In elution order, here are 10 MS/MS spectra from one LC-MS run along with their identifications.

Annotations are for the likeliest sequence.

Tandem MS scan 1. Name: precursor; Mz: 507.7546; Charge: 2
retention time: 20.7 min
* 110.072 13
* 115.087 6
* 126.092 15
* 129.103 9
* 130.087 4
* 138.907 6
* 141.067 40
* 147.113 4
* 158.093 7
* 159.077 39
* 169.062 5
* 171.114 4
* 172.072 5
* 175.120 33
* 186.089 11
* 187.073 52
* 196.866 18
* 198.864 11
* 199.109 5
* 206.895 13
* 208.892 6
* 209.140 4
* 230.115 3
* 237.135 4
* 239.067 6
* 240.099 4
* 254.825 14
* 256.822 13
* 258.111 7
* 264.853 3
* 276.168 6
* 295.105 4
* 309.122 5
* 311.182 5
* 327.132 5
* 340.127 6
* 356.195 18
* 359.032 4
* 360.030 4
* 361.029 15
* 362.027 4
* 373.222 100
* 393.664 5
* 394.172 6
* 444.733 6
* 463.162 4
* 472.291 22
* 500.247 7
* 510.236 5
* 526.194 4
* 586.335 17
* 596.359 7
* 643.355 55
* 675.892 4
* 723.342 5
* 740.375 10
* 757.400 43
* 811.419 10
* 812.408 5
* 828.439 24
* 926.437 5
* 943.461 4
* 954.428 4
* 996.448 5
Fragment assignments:
175.120,y1
276.168,y2
373.222,y3
472.291,y4
586.335,y5
643.355,y6
757.400,y7
828.439,y8
943.461,y9
187.073,b2
258.111,b3
158.093,y1-17
356.195,y3-17
740.375,y7-17
811.419,y8-17
926.437,y9-17
169.062,b2-18
240.099,b3-18
526.194,b6-17
159.077,a2
230.115,a3
171.114,internal PT-28
172.072,internal NG
186.089,internal AN
199.109,internal PT
Suggested sequence: ADANGNVPTR - 99%

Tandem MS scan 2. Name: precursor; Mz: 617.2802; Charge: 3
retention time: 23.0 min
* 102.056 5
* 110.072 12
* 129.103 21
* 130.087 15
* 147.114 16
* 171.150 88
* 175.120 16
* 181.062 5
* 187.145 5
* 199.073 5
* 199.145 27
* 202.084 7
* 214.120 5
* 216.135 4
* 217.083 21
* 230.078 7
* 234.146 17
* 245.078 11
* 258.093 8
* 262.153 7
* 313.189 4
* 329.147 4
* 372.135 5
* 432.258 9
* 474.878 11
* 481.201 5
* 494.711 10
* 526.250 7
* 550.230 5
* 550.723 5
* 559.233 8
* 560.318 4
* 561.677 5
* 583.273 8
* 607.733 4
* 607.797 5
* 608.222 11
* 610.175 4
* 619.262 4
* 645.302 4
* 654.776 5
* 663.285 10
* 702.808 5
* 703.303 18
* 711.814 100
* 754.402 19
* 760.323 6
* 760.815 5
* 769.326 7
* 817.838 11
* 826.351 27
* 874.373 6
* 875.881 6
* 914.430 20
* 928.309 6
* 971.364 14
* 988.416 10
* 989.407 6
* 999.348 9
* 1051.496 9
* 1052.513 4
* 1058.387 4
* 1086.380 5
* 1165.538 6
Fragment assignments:
175.120,y1
262.153,y2
432.258,y4
560.318,y5
754.402,y7
914.430,y8
1051.496,y9
526.250,y9^2+
1165.538,y10
583.273,y10^2+
663.285,y11^2+
711.814,y12^2+
769.326,y13^2+
826.351,y14^2+
875.881,y15^2+
199.145,b2
313.189,b3
654.776,y11-17^2+
702.808,y12-18^2+
703.303,y12-17^2+
760.323,y13-18^2+
760.815,y13-17^2+
817.838,y14-17^2+
171.150,a2
202.084,internal ND-28
214.120,internal VN
230.078,internal ND
258.093,internal PC[Carbamidomethyl]
329.147,internal VND
372.135,internal PC[Carbamidomethyl]N
110.072,imm H
Suggested sequence: VVNDPC[Carbamidomethyl]NHC[Carbamidomethyl]HGQGISR - 99%

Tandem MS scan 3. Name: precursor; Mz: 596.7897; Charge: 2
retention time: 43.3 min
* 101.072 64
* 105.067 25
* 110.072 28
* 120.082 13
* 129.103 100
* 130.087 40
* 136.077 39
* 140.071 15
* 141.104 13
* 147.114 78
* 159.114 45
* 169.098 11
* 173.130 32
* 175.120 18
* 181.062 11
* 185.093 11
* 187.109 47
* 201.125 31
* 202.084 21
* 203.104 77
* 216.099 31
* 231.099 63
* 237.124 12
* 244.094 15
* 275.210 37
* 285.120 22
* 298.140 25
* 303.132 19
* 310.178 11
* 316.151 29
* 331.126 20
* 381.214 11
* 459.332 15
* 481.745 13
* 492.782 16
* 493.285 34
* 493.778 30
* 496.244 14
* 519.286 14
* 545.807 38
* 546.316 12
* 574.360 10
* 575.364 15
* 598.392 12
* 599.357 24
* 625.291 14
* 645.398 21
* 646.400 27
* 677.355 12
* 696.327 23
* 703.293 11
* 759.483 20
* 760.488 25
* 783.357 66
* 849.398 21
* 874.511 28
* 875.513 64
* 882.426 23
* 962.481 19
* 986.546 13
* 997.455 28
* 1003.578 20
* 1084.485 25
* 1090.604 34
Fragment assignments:
147.114,y1
677.355,y5
849.398,y7
962.481,y8
481.745,y8^2+
231.099,b2
129.103,y1-18
130.087,y1-17
203.104,a2
110.072,imm H
136.077,imm Y
Suggested sequence: TELGDHMYVK - 90%

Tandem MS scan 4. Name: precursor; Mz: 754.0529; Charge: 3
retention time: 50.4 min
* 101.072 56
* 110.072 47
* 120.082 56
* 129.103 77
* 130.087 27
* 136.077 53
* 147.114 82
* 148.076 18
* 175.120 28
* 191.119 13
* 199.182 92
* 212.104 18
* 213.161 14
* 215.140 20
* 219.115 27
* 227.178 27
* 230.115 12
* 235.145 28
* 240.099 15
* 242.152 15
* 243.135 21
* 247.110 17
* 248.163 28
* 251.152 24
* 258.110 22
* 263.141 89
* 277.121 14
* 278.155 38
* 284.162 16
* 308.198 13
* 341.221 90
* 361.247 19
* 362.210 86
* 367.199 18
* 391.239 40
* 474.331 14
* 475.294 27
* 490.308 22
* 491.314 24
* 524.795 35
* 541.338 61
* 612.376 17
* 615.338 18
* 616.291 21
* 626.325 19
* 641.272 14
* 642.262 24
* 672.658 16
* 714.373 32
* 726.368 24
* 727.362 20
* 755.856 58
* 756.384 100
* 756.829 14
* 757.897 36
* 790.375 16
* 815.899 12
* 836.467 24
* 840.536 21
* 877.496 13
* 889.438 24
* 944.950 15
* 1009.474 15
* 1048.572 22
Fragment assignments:
147.114,y1
248.163,y2
361.247,y3
474.331,y4
877.496,y7
714.373,y12^2+
757.897,y13^2+
227.178,b2
129.103,y1-18
130.087,y1-17
362.210,y6-17^2+
944.950,y16-17^2+
199.182,a2
101.072,imm Q
110.072,imm H
120.082,imm F
Suggested sequence: LIQEFDSPNTTHHHEILTK - 90%

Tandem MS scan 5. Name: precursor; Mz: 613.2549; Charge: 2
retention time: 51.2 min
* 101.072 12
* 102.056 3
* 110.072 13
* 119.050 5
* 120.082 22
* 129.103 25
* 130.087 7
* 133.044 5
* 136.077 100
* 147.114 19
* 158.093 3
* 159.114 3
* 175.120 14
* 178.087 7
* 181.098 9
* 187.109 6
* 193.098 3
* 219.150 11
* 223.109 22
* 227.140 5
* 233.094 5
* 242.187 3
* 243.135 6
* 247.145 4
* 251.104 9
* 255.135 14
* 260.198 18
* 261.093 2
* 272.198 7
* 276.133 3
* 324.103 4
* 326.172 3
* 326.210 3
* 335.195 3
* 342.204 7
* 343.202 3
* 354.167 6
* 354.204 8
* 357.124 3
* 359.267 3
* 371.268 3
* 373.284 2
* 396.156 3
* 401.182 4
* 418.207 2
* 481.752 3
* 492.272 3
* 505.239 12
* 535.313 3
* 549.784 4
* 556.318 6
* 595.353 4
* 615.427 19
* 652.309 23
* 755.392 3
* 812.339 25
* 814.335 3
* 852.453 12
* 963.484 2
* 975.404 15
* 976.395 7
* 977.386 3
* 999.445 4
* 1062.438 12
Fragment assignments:
175.120,y1
418.207,y3
505.239,y4
652.309,y5
812.339,y6
975.404,y7
1062.438,y8
251.104,b2
158.093,y1-17
401.182,y3-17
233.094,b2-18
396.156,b3-18
223.109,a2
324.103,internal YC[Carbamidomethyl]
102.056,imm E
120.082,imm F
133.044,imm C(cam)
136.077,imm Y
Suggested sequence: YSYC[Carbamidomethyl]FSNER - 99%

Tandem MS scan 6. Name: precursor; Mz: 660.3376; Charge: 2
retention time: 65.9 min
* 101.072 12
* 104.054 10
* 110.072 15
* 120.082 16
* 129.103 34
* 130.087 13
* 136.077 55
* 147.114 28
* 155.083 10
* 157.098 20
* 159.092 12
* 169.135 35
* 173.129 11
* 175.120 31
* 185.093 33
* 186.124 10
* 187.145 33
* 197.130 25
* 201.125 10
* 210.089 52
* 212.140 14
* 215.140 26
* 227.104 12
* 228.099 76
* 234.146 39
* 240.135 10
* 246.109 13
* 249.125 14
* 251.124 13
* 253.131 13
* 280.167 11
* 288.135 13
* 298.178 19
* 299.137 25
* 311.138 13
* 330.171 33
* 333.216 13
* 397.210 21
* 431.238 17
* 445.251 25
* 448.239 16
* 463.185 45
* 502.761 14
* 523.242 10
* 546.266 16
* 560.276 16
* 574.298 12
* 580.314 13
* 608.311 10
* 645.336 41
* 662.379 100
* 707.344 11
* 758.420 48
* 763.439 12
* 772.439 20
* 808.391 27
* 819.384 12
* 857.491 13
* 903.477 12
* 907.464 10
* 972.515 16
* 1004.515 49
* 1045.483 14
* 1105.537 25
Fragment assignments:
175.120,y1
431.238,y3
546.266,y4
772.439,y6
903.477,y7
1105.537,y9
215.140,b2
197.130,b2-18
187.145,a2
101.072,imm Q
104.054,imm M
Suggested sequence: LTSDMILDQQR - 99%

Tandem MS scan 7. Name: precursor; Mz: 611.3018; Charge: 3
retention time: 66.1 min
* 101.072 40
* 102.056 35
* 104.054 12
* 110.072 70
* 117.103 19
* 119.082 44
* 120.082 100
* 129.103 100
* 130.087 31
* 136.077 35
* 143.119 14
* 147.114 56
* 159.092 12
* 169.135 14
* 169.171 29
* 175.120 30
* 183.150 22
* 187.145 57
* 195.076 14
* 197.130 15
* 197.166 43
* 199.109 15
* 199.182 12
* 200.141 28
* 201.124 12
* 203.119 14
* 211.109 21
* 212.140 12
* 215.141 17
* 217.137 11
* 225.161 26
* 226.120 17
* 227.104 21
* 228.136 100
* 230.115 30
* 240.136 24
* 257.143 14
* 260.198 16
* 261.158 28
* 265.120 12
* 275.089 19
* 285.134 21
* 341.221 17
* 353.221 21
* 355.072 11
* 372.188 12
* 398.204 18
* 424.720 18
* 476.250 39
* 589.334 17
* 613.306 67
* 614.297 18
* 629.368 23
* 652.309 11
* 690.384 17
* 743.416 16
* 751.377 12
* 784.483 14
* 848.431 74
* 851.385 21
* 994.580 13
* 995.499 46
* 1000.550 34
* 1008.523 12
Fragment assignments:
147.114,y1
261.158,y2
476.250,y4
589.334,y5
690.384,y6
230.115,b2
129.103,y1-18
130.087,y1-17
372.188,y3-17
101.072,imm Q
102.056,imm E
110.072,imm H
120.082,imm F
Suggested sequence: TQQLHEFEETLSQNK - 90%

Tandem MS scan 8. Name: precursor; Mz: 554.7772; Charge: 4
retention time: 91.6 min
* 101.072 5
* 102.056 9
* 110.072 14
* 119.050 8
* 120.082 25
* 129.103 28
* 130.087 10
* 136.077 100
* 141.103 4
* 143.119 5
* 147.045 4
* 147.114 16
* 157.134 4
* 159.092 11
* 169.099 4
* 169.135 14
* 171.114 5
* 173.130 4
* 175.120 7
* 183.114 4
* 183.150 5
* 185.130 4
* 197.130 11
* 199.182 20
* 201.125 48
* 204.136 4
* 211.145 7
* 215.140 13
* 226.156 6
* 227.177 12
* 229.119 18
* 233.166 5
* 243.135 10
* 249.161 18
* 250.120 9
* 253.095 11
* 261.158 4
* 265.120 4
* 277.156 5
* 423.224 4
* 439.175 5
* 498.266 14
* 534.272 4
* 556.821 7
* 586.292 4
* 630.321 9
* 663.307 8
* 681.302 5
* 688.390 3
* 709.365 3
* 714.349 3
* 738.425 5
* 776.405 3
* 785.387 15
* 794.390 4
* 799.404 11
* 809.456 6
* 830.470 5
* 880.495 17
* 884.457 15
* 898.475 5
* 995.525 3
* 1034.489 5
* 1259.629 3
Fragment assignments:
147.114,y1
534.272,y4
663.307,y5
776.405,y6
1034.489,y8
1259.629,y10
630.321,y10^2+
277.156,b2
129.103,y1-18
130.087,y1-17
249.161,a2
439.175,internal WHD
101.072,imm Q
102.056,imm E
110.072,imm H
136.077,imm Y
159.092,imm W
Suggested sequence: YLELWHDPKEEIEC[Carbamidomethyl]QVK - 90%

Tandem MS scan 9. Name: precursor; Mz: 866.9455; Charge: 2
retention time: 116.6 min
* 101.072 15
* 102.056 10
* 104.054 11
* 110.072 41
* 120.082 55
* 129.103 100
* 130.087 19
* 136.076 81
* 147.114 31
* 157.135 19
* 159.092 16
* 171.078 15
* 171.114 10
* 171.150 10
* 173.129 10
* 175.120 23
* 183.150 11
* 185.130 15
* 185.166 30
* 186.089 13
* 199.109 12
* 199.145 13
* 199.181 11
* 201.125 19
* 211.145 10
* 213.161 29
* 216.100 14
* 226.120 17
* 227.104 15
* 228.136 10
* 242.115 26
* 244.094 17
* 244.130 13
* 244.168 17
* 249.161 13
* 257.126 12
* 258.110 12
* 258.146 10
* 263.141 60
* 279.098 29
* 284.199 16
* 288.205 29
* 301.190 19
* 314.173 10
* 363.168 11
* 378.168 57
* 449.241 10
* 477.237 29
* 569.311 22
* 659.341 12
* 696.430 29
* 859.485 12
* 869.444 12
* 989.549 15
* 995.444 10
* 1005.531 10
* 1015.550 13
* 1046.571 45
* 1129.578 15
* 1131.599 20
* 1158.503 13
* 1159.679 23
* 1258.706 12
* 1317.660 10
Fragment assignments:
147.114,y1
244.168,y2
569.311,y5
213.161,b2
284.199,b3
129.103,y1-18
130.087,y1-17
185.166,a2
104.054,imm M
136.076,imm Y
159.092,imm W
Suggested sequence: VIAIDATWYMPNNPK - 90%

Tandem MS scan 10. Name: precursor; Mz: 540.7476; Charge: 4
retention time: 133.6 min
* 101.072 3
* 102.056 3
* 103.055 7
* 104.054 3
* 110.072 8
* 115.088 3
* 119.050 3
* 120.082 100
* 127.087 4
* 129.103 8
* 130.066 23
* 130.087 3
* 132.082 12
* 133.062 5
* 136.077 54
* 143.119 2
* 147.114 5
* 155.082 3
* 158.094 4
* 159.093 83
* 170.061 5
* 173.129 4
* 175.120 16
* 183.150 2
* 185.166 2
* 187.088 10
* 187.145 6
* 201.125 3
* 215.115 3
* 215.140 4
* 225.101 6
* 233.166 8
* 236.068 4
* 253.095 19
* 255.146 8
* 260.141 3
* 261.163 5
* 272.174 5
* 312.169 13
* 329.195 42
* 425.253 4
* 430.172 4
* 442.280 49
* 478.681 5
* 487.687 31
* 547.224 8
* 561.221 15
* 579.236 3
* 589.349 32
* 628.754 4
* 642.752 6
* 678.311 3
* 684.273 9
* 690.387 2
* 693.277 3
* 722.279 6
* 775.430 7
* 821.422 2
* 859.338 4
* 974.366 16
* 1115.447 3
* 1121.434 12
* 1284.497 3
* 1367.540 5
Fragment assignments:
175.120,y1
272.174,y2
329.195,y3
442.280,y4
589.349,y5
775.430,y6
253.095,b2
859.338,b7
430.172,b7^2+
974.366,b8
487.687,b8^2+
1121.434,b9
561.221,b9^2+
1284.497,b10
642.752,b10^2+
693.277,b11^2+
158.094,y1-17
255.146,y2-17
312.169,y3-17
425.253,y4-17
478.681,b8-18^2+
1367.540,b11-18
684.273,b11-18^2+
225.101,a2
127.087,internal GP-28
155.082,internal GP
233.166,internal FL-28
261.163,internal FL
110.072,imm H
120.082,imm F
136.077,imm Y
159.093,imm W
Suggested sequence: DHYDRGDDFYTWFLGPR - 99%

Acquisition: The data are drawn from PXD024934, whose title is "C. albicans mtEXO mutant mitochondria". The sample derives from Candida albicans. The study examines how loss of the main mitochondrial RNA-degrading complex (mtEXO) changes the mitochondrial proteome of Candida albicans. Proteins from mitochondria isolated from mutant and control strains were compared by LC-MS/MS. Sample details: material: isolated mitochondria; extract: FASP trypsin digest. Protease used: trypsin. Which instrument and fragmentation? LTQ Orbitrap Elite and HCD.